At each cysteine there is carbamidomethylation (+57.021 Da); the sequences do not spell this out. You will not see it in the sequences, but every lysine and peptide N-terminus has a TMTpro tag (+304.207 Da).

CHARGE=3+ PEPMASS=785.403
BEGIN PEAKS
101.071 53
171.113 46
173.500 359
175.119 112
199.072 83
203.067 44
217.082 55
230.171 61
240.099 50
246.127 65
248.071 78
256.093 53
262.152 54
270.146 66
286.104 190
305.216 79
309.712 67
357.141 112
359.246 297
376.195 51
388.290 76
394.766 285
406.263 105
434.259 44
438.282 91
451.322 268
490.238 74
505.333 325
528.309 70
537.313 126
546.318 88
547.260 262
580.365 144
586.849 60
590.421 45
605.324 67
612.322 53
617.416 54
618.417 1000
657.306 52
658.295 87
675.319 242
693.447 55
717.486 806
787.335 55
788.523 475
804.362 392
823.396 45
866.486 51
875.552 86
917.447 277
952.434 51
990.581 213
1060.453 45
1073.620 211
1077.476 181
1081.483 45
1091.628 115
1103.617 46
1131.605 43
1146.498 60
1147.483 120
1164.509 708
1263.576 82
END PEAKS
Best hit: TVLVASDTVSCLEQGNNSR, high
Modifications: only the fixed ones
Formula: C90[13C]7H165N27[15N]2O36S
Backbone bonds with an ion: 18 of 18
Order taken from the database: none
Annotation:
BEGIN PEAKS
101.071 53 Q immonium
171.113 46 internal VA
173.500 359 ?
175.119 112 y1
199.072 83 internal DT-H2O
203.067 44 internal SD
217.082 55 internal DT
230.171 61 ?
240.099 50 ?
246.127 65 ?
248.071 78 internal SC
256.093 53 ?
262.152 54 y2
270.146 66 ?
286.104 190 ?
305.216 79 whole tag
309.712 67 ?
357.141 112 ?
359.246 297 ?
376.195 51 y3
388.290 76 ?
394.766 285 ?
406.263 105 b1
434.259 44 ?
438.282 91 ?
451.322 268 ?
490.238 74 y4
505.333 325 b2
528.309 70 ?
537.313 126 ?
546.318 88 ?
547.260 262 y5
580.365 144 ?
586.849 60 ?
590.421 45 a3
605.324 67 ?
612.322 53 ?
617.416 54 ?
618.417 1000 b3
657.306 52 y6-H2O
658.295 87 y6-NH3
675.319 242 y6
693.447 55 ?
717.486 806 b4
787.335 55 y7-NH3
788.523 475 b5
804.362 392 y7
823.396 45 ?
866.486 51 ?
875.552 86 b6
917.447 277 y8
952.434 51 ?
990.581 213 b7
1060.453 45 y9-NH3
1073.620 211 b8-H2O
1077.476 181 y9
1081.483 45 ?
1091.628 115 b8
1103.617 46 ?
1131.605 43 ?
1146.498 60 y10-H2O
1147.483 120 y10-NH3
1164.509 708 y10
1263.576 82 y11
END PEAKS

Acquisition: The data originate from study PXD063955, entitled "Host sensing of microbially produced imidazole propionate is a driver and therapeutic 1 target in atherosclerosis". Species of origin: Mus musculus. Cleavage enzyme: trypsin. The fragmentation method was HCD, and the measurements were made on Orbitrap Fusion.